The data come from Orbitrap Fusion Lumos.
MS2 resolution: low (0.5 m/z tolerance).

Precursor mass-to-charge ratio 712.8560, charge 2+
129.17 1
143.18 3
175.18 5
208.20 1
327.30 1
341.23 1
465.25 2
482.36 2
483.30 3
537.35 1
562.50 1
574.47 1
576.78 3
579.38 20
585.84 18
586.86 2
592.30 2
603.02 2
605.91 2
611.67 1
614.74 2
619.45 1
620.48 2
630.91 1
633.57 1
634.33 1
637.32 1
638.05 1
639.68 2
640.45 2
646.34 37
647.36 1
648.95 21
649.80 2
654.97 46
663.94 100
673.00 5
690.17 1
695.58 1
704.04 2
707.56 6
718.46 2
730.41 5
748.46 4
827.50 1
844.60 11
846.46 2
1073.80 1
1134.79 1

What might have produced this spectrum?
QGDT(ph)VKHYKIR
Match probability: 98%

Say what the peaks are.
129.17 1 n/a
143.18 3 n/a
175.18 5 y1
208.20 1 n/a
327.30 1 n/a
341.23 1 n/a
465.25 2 b4-NH3
482.36 2 b4
483.30 3 b5-H3PO4
537.35 1 n/a
562.50 1 n/a
574.47 1 n/a
576.78 3 b10-H3PO4^2+
579.38 20 y4
585.84 18 n/a
586.86 2 n/a
592.30 2 n/a
603.02 2 n/a
605.91 2 n/a
611.67 1 n/a
614.74 2 n/a
619.45 1 n/a
620.48 2 y9^2+
630.91 1 n/a
633.57 1 n/a
634.33 1 n/a
637.32 1 n/a
638.05 1 n/a
639.68 2 n/a
640.45 2 n/a
646.34 37 n/a
647.36 1 n/a
648.95 21 y10^2+
649.80 2 n/a
654.97 46 n/a
663.94 100 prec-H3PO4^2+
673.00 5 n/a
690.17 1 n/a
695.58 1 n/a
704.04 2 prec-H2O^2+
707.56 6 n/a
718.46 2 n/a
730.41 5 n/a
748.46 4 b7-H3PO4
827.50 1 n/a
844.60 11 y6
846.46 2 b7
1073.80 1 n/a
1134.79 1 n/a

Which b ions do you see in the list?
b4 and b7.

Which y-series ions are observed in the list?
y1, y4, y6, y9 and y10.

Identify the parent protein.
Tyrosine-protein kinase HCK (HCK, P08631), residues 191 to 201.

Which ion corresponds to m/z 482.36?
The m/z 482.36 peak is b4, meaning the first 4 residues (QGDT), charge 1+.